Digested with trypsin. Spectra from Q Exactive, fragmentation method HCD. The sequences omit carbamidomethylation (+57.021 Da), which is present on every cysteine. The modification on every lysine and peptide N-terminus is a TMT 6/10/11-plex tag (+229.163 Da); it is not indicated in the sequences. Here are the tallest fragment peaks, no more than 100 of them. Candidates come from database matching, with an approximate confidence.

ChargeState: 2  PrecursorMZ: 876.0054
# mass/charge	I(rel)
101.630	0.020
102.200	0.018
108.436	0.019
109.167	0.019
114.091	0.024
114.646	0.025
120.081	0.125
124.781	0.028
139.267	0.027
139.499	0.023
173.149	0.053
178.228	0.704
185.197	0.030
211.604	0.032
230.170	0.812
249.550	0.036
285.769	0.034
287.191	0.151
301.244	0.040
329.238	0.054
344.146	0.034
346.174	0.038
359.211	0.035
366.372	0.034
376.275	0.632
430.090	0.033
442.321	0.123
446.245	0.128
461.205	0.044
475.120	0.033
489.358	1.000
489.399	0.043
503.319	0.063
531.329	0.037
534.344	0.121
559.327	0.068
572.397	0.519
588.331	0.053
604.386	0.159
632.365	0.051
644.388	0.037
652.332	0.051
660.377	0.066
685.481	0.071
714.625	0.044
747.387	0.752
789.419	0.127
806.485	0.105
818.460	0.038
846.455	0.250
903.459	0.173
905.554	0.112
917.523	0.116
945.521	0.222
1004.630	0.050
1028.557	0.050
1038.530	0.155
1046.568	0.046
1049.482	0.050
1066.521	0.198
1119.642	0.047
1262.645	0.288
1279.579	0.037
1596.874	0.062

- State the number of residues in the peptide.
  The peptide is 12 residues long.

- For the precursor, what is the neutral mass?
  1749.996 Da, which is the difference m/z − 1.00728 multiplied by 2.

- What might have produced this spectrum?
  GPFTDVVTTN[Deamidated]LK (very strong)

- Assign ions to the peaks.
  120.081 -> imm F, 230.170 -> whole tag, 287.191 -> b(1), 346.174 -> internal-PFT, 376.275 -> y(1), 461.205 -> internal-PFTD, 489.358 -> y(2), 503.319 -> a(3), 604.386 -> y(3), 632.365 -> b(4), 747.387 -> b(5), 806.485 -> y(5), 818.460 -> a(6), 846.455 -> b(6), 905.554 -> y(6), 917.523 -> a(7), 945.521 -> b(7), 1004.630 -> y(7), 1028.557 -> b(8)-H2O, 1046.568 -> b(8), 1119.642 -> y(8), 1262.645 -> b(10)

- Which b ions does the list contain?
  b1, b4, b5, b6, b7, b8 and b10.

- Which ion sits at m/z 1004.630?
  At m/z 1004.630: y(7), corresponding to the last 7 residues (VVTTNLK), charge 1+.

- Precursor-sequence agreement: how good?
  The error is +2.5 ppm relative to the theoretical m/z of 876.0032.

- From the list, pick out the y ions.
  y1, y2, y3, y5, y6, y7 and y8.